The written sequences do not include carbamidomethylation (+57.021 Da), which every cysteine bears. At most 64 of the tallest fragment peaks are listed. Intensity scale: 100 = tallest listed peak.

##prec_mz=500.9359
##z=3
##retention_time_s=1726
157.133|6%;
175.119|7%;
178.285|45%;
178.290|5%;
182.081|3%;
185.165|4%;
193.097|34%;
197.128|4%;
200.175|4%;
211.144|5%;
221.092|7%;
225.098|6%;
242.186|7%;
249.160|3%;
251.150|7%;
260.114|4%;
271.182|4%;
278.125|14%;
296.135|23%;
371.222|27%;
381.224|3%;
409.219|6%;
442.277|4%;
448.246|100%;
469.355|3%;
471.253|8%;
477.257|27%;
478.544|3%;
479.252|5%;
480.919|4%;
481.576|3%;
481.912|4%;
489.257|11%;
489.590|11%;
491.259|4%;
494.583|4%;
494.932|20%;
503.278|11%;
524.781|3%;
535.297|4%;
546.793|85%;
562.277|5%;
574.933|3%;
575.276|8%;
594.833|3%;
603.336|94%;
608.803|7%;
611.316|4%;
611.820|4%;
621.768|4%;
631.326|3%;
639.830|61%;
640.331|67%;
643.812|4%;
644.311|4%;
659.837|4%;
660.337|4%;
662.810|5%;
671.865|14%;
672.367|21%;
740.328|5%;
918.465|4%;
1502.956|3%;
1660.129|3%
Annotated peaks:
- 175.119: y(1)
- 271.182: y(4)^2
- 371.222: y(6)^2
- 503.278: y(8)^2
- 546.793: y(9)^2
- 603.336: y(10)^2
- 671.865: y(11)^2
- 448.246: y(11)^3
- 477.257: y(12)^3
- 296.135: b(3)
- 409.219: b(4)
- 278.125: b(3)-18
- 381.224: a(4)
- 494.932: parent-18^3
- 672.367: y(11)^2 isotope
First choice: ASHLSYTAERPLR (0.99)
Intensity explained: 52%
Backbone bonds with an ion: 8 of 12
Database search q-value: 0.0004
Taxon: Escherichia coli
Measured neutral mass: 1499.786 Da
Order not fixed by the main ion series: Y6-T7, A8-E9, R10-L12

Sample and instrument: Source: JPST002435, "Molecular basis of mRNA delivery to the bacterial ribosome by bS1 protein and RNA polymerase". The sample was prepared from Escherichia coli. Recorded for this sample: fraction: peptide SEC fraction 11. Proteolysis was carried out with trypsin. Spectra from Orbitrap Fusion Lumos.